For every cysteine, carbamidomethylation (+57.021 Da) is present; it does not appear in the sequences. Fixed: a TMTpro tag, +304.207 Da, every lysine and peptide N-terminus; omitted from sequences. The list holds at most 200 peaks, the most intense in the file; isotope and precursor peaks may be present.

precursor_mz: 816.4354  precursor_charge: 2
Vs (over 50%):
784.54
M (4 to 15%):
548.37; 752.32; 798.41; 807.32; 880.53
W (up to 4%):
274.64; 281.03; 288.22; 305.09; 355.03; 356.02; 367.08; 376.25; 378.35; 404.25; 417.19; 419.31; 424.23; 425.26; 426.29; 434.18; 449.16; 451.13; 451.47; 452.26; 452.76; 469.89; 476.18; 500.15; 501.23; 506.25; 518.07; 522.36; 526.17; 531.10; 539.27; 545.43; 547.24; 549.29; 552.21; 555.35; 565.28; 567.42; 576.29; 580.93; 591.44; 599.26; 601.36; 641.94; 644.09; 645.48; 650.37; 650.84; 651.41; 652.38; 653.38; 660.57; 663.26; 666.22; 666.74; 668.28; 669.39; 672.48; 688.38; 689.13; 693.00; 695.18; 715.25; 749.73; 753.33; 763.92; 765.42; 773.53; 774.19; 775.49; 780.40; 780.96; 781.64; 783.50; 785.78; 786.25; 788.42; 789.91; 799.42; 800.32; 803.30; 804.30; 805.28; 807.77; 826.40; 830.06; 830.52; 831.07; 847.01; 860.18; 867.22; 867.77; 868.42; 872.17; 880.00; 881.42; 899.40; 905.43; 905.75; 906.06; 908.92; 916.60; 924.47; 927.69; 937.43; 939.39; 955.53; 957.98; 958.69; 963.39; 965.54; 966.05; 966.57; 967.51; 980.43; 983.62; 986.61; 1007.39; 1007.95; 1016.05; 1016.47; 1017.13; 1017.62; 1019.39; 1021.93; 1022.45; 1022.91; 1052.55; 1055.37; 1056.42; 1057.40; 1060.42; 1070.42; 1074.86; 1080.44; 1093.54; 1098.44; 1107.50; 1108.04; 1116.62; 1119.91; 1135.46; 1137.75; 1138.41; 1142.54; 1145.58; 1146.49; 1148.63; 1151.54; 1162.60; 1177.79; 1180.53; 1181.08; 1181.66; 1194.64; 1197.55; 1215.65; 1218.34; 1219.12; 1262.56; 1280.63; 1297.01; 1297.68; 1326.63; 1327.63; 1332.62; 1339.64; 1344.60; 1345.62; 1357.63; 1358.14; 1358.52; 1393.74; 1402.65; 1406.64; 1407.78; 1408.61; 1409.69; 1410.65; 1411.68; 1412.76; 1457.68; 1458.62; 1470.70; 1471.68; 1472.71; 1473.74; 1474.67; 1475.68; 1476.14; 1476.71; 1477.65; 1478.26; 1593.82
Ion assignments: 752.32 is y6, 1180.53 is y10, 880.53 is b5, 1344.60 is b9, 807.32 is precursor-H2O++, 753.33 is y6 isotope, 881.42 is b5 isotope, 1345.62 is b9 isotope
Proposed sequence: FSLLDSM[Oxidation]TEIR
Posterior probability: 90%
Mods: oxidation on M7; Formula: C65[13C]7H119N15[15N]2O23S; Monoisotopic mass: 1630.8561 Da; Matched intensity: 11%; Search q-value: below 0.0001; Residues whose order the peaks leave open: S2-D5, S6-E9, I10-R11

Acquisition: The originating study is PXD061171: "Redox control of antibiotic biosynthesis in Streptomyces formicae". The sample comes from Streptomyces formicae. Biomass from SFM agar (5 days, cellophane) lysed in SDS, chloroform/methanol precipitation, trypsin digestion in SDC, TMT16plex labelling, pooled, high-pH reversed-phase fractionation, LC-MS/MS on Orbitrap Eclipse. Sample conditions: material: whole-cell biomass; medium: SFM agar; time: 5 days growth. enzyme=trypsin. Fragment spectra were generated by CID and measured on Orbitrap Eclipse. Expect fragment mass errors of up to 0.5 m/z.